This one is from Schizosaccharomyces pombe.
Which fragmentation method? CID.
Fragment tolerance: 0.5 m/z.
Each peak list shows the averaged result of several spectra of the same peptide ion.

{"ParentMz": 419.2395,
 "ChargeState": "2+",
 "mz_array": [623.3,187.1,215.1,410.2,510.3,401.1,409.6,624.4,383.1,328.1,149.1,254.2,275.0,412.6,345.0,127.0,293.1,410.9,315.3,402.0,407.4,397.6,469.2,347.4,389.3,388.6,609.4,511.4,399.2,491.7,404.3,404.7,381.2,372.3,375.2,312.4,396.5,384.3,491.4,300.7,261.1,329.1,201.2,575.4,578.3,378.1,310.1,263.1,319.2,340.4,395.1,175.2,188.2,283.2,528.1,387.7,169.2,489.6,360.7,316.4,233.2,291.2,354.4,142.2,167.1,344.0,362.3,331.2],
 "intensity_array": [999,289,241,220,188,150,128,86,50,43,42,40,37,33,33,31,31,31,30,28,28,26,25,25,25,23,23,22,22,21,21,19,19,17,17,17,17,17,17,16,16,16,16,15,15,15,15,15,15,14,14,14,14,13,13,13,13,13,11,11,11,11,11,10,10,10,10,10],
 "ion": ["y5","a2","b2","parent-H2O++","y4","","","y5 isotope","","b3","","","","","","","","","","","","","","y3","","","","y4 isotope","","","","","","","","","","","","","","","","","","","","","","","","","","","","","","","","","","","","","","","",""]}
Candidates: {"DVIYSLK": "80%", "other": "20%"}